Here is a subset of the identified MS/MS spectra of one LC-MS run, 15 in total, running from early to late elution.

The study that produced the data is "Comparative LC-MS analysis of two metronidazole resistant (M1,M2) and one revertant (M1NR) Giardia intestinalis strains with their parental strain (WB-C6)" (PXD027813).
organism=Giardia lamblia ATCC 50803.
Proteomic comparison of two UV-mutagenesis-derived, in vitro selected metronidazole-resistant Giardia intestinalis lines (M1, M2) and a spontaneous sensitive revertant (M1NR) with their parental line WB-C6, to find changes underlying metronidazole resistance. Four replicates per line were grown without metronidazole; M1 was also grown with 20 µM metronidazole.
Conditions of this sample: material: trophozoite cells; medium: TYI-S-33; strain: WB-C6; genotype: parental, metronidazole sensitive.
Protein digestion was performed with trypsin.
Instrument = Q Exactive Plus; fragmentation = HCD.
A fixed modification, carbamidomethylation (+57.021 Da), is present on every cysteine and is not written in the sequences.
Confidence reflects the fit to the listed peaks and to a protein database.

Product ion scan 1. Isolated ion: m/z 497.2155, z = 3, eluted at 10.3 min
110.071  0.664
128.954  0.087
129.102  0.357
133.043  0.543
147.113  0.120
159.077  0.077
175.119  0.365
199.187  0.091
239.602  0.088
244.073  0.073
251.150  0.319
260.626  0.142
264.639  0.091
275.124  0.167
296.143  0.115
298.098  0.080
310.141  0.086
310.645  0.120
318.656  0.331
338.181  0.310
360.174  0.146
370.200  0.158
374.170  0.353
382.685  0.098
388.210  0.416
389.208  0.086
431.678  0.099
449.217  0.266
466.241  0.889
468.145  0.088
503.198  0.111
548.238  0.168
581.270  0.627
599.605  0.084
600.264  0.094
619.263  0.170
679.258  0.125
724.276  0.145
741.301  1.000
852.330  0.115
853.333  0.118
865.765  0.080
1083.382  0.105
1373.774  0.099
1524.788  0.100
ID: LHHCAQCDQYR at M+2
Match probability: 0.99
Fragment ions:
imm. H	110.071
imm. C(cam)	133.043
y1+	175.119
b2+	251.150
int. HH	275.124
int. HC	298.098
b5++	310.141
b5++ isotope	310.645
y2+	338.181
b3-H2O+	370.200
b6++	374.170
b3+	388.210
y3-NH3+	449.217
y3+	466.241
b4+	548.238
y4+	581.270
y10-NH3++	679.258
y5-NH3+	724.276
y5+	741.301
y6-NH3+	852.330
y6-NH3+ isotope	853.333
y8-NH3+	1083.382

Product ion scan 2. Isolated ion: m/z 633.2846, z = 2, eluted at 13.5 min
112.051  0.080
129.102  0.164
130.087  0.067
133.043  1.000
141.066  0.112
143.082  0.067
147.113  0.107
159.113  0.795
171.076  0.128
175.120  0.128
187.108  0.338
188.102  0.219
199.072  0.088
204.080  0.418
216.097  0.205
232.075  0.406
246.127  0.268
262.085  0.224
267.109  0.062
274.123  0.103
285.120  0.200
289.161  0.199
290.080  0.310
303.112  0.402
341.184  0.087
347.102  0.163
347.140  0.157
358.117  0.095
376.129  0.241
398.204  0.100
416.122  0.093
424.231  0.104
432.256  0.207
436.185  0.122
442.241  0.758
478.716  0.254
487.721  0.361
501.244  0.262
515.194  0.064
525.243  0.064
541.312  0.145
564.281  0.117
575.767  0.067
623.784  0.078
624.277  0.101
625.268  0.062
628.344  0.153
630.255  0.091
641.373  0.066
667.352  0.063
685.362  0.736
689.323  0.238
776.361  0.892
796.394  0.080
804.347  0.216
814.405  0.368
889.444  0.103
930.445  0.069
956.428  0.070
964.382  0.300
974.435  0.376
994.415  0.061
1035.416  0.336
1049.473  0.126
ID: NTCIPDKCEK at M+1
Match probability: 0.90
Fragment ions:
y1-H2O+	129.102
y1-NH3+	130.087
imm. C(cam)	133.043
y1+	147.113
a2+	188.102
b2-NH3+	199.072
b2+	216.097
b3-H2O+	358.117
b3+	376.129
y3+	436.185
y8++	525.243
y4+	564.281
y9++	575.767
precursor-H2O++	623.784
precursor-NH3++	624.277
y6+	776.361
y7+	889.444
y8+	1049.473

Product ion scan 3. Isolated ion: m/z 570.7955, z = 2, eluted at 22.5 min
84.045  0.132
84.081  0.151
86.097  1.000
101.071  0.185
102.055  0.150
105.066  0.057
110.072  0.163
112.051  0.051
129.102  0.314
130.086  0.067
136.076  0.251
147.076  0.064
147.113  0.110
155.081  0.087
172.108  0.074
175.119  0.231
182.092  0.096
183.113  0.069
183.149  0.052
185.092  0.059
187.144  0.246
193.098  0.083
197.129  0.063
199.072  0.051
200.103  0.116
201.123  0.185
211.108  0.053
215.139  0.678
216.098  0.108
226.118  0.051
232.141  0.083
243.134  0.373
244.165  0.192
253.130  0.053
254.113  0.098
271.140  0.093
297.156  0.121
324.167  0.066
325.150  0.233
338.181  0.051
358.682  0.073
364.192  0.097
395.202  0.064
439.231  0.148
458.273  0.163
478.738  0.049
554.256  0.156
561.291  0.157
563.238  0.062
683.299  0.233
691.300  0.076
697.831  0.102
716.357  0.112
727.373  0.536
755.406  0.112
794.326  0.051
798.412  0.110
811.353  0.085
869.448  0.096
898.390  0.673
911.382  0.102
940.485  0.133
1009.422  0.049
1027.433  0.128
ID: QAAAAPGDSPVR at M+1
Match probability: 0.99
Fragment ions:
imm. Q-NH3	84.045
a1+	101.071
a2+	172.108
y1+	175.119
b2-H2O+	182.092
b2+	200.103
int. APG	226.118
b3-H2O+	253.130
b3-NH3+	254.113
b3+	271.140
int. AAPG	297.156
b4-H2O+	324.167
b4-NH3+	325.150
y7++	364.192
b5-H2O+	395.202
y4+	458.273
precursor-H2O++	561.291
y7+	727.373
y8+	798.412
y9+	869.448
y10+	940.485

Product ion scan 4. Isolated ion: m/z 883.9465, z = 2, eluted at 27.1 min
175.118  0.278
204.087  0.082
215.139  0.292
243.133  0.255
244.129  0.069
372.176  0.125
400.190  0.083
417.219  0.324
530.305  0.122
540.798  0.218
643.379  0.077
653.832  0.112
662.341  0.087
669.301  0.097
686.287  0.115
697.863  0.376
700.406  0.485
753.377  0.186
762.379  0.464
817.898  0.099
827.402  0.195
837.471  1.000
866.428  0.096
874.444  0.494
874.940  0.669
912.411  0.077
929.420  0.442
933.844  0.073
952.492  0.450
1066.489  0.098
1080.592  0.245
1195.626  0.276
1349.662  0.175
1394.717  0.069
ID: LEEAQDKDHGLINQR at M+1
Match probability: 0.99
Fragment ions:
y1+	175.118
a2+	215.139
b2+	243.133
int. DK	244.129
b3+	372.176
y3-NH3+	400.190
y3+	417.219
y4+	530.305
y9++	540.798
y5+	643.379
y11-NH3++	653.832
y11++	662.341
b6+	686.287
y12++	697.863
y6+	700.406
y13-H2O++	753.377
y13++	762.379
y14-H2O++	817.898
y7+	837.471
precursor-H2O++	874.444
precursor-NH3++	874.940
b8+	929.420
y8+	952.492
b9+	1066.489
y9+	1080.592
y10+	1195.626
b12+	1349.662
y12+	1394.717

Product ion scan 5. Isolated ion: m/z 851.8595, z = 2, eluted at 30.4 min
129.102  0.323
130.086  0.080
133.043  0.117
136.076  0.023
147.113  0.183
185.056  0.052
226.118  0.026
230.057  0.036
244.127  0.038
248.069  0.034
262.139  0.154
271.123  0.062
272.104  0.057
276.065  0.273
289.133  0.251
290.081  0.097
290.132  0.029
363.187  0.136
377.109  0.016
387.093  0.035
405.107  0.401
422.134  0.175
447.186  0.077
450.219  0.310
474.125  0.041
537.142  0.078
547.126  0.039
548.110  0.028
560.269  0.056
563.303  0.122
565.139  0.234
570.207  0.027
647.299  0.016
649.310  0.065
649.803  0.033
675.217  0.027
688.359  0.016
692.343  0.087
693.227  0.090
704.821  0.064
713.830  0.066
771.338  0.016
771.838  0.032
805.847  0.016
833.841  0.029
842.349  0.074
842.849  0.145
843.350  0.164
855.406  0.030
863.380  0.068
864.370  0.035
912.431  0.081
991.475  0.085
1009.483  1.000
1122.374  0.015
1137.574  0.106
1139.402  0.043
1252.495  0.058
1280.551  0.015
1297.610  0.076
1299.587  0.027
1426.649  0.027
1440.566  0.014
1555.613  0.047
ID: CDECKPGYEISTDK at M+1
Match probability: 0.99
Fragment ions:
y1-H2O+	129.102
y1-NH3+	130.086
a1+	133.043
imm. Y	136.076
y1+	147.113
y2-H2O+	244.127
a2+	248.069
y2+	262.139
b2+	276.065
int. CK	289.133
int. EC	290.081
y3+	363.187
a3+	377.109
b3-H2O+	387.093
b3+	405.107
int. PGYE	447.186
y4+	450.219
a4+	537.142
b4-H2O+	547.126
int. PGYEI	560.269
y5+	563.303
b4+	565.139
b9++	570.207
int. PGYEIS	647.299
y11++	649.310
b5-H2O+	675.217
y6+	692.343
b5+	693.227
y12-H2O++	704.821
y12++	713.830
y13++	771.338
y13++ isotope	771.838
precursor-H2O++	842.349
precursor-NH3++	842.849
precursor-NH3++ isotope	843.350
y7+	855.406
y8+	912.431
y9-H2O+	991.475
y9+	1009.483
b9-NH3+	1122.374
y10+	1137.574
b9+	1139.402
b10+	1252.495
y11+	1297.610
y12+	1426.649
b12+	1440.566
b13+	1555.613

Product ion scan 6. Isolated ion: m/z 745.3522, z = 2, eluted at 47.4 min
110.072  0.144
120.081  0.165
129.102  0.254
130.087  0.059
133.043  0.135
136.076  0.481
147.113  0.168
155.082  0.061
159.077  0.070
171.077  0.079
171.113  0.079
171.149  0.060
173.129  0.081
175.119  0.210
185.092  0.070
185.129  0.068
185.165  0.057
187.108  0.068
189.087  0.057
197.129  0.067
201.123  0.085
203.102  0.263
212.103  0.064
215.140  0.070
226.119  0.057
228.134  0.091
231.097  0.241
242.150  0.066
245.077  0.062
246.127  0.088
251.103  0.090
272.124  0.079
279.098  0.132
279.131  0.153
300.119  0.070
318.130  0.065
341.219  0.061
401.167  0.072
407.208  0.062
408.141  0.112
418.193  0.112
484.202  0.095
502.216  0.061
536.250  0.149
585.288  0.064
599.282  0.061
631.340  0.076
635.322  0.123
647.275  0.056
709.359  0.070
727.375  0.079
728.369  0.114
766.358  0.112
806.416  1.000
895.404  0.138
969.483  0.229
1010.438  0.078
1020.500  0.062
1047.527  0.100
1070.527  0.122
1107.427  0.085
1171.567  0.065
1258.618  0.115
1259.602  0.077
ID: TESTTYPSGYNLR at M+1
Match probability: 0.99
Fragment ions:
imm. Y	136.076
y1+	175.119
a2+	203.102
b2+	231.097
b3-H2O+	300.119
b3+	318.130
b4-H2O+	401.167
b5-H2O+	502.216
y6+	709.359
y7+	806.416
y8+	969.483
y9+	1070.527
y10+	1171.567
y11+	1258.618

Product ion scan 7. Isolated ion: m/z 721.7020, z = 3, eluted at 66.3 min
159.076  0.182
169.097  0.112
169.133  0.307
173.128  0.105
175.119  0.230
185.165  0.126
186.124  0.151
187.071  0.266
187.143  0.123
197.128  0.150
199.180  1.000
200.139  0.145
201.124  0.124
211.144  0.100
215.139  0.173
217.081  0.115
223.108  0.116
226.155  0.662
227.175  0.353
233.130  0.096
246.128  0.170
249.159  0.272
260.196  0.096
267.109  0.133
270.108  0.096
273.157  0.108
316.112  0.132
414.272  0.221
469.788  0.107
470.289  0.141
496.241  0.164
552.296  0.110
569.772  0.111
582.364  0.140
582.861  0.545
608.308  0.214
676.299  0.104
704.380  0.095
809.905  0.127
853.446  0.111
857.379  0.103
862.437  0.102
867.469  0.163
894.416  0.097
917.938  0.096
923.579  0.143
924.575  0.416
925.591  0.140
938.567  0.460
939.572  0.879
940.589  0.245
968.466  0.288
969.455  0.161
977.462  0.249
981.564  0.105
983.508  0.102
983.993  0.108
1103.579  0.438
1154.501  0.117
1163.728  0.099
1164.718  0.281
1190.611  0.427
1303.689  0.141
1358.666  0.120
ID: LITSEGEEISPEQLTEMKK at M+1
Match probability: 0.90
Fragment ions:
a2+	199.180
b2+	227.175
int. EGE	316.112
y9++	552.296
y14++	809.905
y16++	917.938
y17++	968.466
y9+	1103.579
y10+	1190.611
y11+	1303.689

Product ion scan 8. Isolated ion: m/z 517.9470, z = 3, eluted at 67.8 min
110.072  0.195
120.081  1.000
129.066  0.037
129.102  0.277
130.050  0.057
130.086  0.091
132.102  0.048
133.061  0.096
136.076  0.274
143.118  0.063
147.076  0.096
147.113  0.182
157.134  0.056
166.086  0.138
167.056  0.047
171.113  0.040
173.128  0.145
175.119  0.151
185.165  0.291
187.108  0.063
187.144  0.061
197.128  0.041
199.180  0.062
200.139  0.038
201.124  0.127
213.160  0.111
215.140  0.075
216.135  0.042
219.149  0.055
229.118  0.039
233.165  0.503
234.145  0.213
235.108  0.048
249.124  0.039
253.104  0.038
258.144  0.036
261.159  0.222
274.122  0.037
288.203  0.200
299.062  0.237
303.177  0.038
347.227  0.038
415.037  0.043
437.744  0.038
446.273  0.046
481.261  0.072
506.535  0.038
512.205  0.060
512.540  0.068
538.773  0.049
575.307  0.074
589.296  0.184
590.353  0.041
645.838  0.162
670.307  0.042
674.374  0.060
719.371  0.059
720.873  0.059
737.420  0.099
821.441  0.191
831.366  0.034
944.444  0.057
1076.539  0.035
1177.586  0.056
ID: IFITDSHFTAAISK at M+1
Match probability: 0.99
Fragment ions:
imm. H	110.072
imm. F	120.081
y1-H2O+	129.102
y1-NH3+	130.086
y1+	147.113
int. IT-CO	187.144
int. IT-H2O	197.128
y4-NH3++	201.124
int. IT	215.140
y2-H2O+	216.135
a2+	233.165
y2+	234.145
int. FT	249.124
b2+	261.159
y3+	347.227
y8++	437.744
y9++	481.261
y10++	538.773
y11++	589.296
y6+	590.353
y12++	645.838
y13++	719.371
y7+	737.420
y10+	1076.539
y11+	1177.586

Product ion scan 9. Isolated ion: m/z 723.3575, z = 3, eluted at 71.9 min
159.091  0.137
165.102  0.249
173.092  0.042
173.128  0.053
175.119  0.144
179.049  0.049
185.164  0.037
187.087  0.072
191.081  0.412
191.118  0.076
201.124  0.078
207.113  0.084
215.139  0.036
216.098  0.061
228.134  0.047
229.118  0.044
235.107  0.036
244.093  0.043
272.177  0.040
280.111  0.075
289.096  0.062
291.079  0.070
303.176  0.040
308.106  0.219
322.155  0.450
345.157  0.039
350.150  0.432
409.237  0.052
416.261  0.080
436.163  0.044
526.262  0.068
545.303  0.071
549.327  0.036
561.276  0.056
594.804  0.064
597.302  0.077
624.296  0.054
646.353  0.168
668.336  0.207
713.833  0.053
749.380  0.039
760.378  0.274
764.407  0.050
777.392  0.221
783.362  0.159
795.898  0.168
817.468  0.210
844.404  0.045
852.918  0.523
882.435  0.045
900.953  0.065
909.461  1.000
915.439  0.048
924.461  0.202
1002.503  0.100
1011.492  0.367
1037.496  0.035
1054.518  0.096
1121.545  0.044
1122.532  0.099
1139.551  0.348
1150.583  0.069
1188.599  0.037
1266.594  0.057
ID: YWLNAPRPDATVDAASYTR at M+1
Match probability: 0.99
Fragment ions:
imm. W	159.091
int. AT	173.092
int. TV-CO	173.128
y1+	175.119
int. TV	201.124
int. LN	228.134
a2+	322.155
b2+	350.150
y4+	526.262
y5+	597.302
y6+	668.336
y14++	760.378
y7+	783.362
y15++	795.898
y16-NH3++	844.404
y16++	852.918
y8+	882.435
y17-NH3++	900.953
y17++	909.461
y18++	1002.503
y10-NH3+	1037.496
y10+	1054.518
y12+	1266.594

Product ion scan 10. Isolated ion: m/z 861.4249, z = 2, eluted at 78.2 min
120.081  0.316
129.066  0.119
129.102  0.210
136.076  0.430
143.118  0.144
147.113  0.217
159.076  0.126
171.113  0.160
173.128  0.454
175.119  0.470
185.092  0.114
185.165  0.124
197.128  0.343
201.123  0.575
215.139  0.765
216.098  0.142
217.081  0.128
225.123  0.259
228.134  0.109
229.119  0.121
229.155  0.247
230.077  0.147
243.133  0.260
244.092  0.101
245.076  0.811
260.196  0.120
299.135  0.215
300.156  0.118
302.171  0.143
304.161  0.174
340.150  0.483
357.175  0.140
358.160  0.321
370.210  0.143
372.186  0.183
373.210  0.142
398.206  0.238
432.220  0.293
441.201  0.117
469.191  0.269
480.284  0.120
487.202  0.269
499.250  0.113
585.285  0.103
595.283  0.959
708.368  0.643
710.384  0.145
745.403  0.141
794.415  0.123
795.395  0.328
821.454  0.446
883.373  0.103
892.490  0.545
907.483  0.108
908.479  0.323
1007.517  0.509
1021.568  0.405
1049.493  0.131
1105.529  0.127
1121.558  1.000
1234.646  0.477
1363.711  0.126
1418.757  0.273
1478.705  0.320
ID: EIDELNDALIYQER at M+1
Match probability: 0.99
Fragment ions:
imm. Y	136.076
y1+	175.119
int. ID-CO	201.123
a2+	215.139
int. DE-CO	217.081
b2-H2O+	225.123
int. LN	228.134
int. ID	229.119
int. ND	230.077
b2+	243.133
int. DE	245.076
int. DAL	300.156
y2+	304.161
b3-H2O+	340.150
int. ELN	357.175
b3+	358.160
y3+	432.220
b4-H2O+	469.191
b4+	487.202
y4+	595.283
y5+	708.368
y6+	821.454
b8-NH3+	883.373
y7+	892.490
y8+	1007.517
y9+	1121.558
y10+	1234.646
y12+	1478.705

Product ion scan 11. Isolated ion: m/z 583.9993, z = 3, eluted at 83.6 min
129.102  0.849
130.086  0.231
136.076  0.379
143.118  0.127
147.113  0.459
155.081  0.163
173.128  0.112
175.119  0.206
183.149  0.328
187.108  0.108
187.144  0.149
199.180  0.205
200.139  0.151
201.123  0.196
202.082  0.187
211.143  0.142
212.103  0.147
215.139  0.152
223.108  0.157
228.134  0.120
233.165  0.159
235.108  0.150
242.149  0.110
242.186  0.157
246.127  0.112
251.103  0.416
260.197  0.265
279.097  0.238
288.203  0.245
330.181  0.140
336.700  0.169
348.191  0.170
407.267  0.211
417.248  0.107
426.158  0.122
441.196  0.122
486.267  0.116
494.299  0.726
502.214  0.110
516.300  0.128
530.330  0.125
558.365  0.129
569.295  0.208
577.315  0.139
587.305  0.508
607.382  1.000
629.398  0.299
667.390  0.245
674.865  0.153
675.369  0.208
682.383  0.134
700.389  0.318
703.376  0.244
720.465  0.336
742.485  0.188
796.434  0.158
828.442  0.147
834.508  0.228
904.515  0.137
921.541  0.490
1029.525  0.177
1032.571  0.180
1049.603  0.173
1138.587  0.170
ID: IKEDTIQSNIISFIK at M+1
Match probability: 0.99
Fragment ions:
y1-H2O+	129.102
y1-NH3+	130.086
y1+	147.113
int. IS-CO	173.128
int. TI-CO	187.144
int. NI-CO	200.139
int. IS	201.123
int. SN	202.082
int. TI	215.139
int. NI	228.134
int. SF	235.108
int. IQ	242.149
b2+	242.186
y2+	260.197
int. ISF-H2O	330.181
int. ISF	348.191
y3+	407.267
y4+	494.299
y9-H2O++	516.300
b5-H2O+	569.295
b5+	587.305
y5+	607.382
b6-H2O+	682.383
b6+	700.389
y6+	720.465
b7+	828.442
y7+	834.508
y8-NH3+	904.515
y8+	921.541
b9+	1029.525
y9-NH3+	1032.571
y9+	1049.603

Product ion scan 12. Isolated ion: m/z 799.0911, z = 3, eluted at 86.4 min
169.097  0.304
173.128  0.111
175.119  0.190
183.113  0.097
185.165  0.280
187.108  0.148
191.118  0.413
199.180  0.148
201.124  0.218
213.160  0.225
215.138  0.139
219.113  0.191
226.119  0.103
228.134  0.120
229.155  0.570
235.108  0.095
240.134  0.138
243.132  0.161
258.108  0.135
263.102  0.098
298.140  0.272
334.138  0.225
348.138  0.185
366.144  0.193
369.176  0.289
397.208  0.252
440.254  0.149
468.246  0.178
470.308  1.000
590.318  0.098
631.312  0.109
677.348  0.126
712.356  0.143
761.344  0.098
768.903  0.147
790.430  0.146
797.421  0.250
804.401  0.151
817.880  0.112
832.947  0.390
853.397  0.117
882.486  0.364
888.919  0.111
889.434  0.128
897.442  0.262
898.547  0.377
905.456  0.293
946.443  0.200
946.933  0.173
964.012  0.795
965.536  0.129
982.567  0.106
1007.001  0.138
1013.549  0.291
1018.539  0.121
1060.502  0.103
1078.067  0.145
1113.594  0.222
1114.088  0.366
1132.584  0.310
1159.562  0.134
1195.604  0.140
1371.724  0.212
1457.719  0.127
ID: APAEVYVAGWRPDLGAVGDPVVR at M+1
Match probability: 0.99
Fragment ions:
b2+	169.097
y1+	175.119
int. VAG	228.134
b3+	240.134
int. PAE	298.140
b4+	369.176
int. PAEV	397.208
b5+	468.246
y4+	470.308
b6+	631.312
y15++	797.421
y16++	832.947
y17++	882.486
b18++	905.456
y18++	964.012
y10-NH3+	965.536
y10+	982.567
y19++	1013.549
y20++	1078.067
y21++	1113.594
y21++ isotope	1114.088

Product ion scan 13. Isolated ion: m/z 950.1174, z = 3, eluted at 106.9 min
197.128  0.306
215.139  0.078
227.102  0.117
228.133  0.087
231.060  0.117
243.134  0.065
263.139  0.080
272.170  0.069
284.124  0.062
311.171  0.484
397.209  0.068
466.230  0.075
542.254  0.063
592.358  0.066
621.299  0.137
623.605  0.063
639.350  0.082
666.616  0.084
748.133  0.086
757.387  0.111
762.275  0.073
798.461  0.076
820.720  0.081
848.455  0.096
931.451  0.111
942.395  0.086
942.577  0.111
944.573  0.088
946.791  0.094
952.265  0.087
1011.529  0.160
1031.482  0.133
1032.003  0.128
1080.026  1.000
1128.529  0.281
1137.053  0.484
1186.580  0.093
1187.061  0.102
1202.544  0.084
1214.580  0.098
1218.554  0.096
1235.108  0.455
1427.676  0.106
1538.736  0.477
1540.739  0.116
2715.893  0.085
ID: DDFPVNPGSLEHPDLSDYLAQYTPR at M+2
Match probability: 0.90
Fragment ions:
int. PV	197.128
int. LE-CO	215.139
b2+	231.060
int. LE	243.134
y2+	272.170
int. PVN	311.171
int. PGSLEH	621.299
y7+	848.455
y8+	1011.529
y18++	1031.482
y19++	1080.026
y20-NH3++	1128.529
y20++	1137.053
y21++	1186.580
y22++	1235.108
y13+	1538.736

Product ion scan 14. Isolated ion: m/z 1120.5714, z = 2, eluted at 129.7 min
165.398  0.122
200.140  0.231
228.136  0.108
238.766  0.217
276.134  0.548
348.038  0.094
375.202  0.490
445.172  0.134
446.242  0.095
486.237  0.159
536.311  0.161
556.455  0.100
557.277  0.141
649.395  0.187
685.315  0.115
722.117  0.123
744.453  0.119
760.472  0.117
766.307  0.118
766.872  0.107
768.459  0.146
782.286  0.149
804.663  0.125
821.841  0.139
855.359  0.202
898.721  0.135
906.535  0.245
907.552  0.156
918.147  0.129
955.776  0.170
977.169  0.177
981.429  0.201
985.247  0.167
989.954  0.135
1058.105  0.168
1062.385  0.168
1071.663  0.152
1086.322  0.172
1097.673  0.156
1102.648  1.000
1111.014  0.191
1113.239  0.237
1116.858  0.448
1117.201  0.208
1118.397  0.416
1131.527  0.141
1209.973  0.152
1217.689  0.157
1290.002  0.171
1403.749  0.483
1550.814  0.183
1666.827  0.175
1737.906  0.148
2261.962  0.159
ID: QVFQADFGEDPVGSIIEFLK at M+1
Match probability: 0.90
Fragment ions:
a2+	200.140
b2+	228.136
b3+	375.202
int. VFQA	446.242
b4-NH3+	486.237
y4+	536.311
b5-NH3+	557.277
y5+	649.395
y8+	906.535
y10+	1102.648
y11+	1217.689
y13+	1403.749
y14+	1550.814

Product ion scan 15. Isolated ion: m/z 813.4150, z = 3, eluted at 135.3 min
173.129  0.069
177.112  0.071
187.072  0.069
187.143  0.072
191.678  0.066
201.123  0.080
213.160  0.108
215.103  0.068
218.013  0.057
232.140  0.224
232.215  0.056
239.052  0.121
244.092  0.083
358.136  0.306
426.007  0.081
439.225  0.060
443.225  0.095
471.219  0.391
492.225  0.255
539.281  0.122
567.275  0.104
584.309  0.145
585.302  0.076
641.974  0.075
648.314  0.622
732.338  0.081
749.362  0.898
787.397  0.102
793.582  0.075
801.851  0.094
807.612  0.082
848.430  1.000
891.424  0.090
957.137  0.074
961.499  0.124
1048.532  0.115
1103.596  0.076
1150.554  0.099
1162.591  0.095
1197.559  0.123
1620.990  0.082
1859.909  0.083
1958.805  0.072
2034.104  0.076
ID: DAGNIILLDNSFNSIVTGVMEGR at M+3
Match probability: 0.99
Fragment ions:
int. SI-CO	173.129
b2+	187.072
int. SI	201.123
int. IV	213.160
y2+	232.140
b3+	244.092
b4+	358.136
a5+	443.225
b5+	471.219
y4+	492.225
b6-NH3+	567.275
b6+	584.309
y6+	648.314
y7-NH3+	732.338
y7+	749.362
y8+	848.430
y11+	1162.591